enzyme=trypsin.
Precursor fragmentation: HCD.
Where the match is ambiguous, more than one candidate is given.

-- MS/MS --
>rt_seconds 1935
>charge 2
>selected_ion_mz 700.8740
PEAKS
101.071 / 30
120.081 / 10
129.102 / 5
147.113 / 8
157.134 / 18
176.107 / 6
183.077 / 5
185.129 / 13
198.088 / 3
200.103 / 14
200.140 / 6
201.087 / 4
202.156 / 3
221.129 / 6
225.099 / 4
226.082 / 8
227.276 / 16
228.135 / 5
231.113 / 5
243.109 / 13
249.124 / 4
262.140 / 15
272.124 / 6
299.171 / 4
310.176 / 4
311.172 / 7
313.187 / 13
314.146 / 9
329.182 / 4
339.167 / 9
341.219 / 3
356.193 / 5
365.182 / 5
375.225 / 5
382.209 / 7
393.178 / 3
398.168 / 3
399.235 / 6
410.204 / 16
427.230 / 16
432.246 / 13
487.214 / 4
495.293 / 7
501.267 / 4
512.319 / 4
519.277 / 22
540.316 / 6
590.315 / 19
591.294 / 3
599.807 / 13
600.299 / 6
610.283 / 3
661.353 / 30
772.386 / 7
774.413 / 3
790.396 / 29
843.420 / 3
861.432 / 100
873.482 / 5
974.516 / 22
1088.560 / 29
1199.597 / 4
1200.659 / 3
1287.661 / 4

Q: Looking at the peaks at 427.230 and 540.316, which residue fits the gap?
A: The interval measures 113.086 and matches leucine or isoleucine (L/I), residue mass 113.084.

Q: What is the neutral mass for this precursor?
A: Subtract 1.00728 from the m/z and multiply the result by 2: 1399.733 Da.

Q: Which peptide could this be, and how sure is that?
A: LAQNIAEAASGIDK
Assignment confidence: 99%

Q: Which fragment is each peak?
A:
| m/z | ion |
|---|---|
| 101.071 | immonium Q |
| 129.102 | y1-H2O |
| 147.113 | y1 |
| 157.134 | a2 |
| 183.077 | internal AE-H2O |
| 185.129 | b2 |
| 200.103 | internal AQ |
| 200.140 | internal NI-CO |
| 201.087 | internal AE |
| 228.135 | internal NI |
| 243.109 | internal QN |
| 262.140 | y2 |
| 272.124 | internal AEA |
| 299.171 | internal NIA |
| 313.187 | b3 |
| 314.146 | internal AQN |
| 329.182 | internal ASGI |
| 356.193 | internal QNI |
| 375.225 | y3 |
| 399.235 | a4 |
| 410.204 | b4-NH3 |
| 427.230 | b4 |
| 432.246 | y4 |
| 501.267 | y5-H2O |
| 512.319 | a5 |
| 519.277 | y5 |
| 540.316 | b5 |
| 590.315 | y6 |
| 599.807 | y12-H2O(2+) |
| 600.299 | y12-NH3(2+) |
| 661.353 | y7 |
| 772.386 | y8-H2O |
| 790.396 | y8 |
| 843.420 | y9-H2O |
| 861.432 | y9 |
| 974.516 | y10 |
| 1088.560 | y11 |
| 1199.597 | y12-NH3 |
| 1287.661 | y13 |

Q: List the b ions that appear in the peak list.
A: b2, b3, b4 and b5.

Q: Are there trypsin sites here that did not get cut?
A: No missed sites.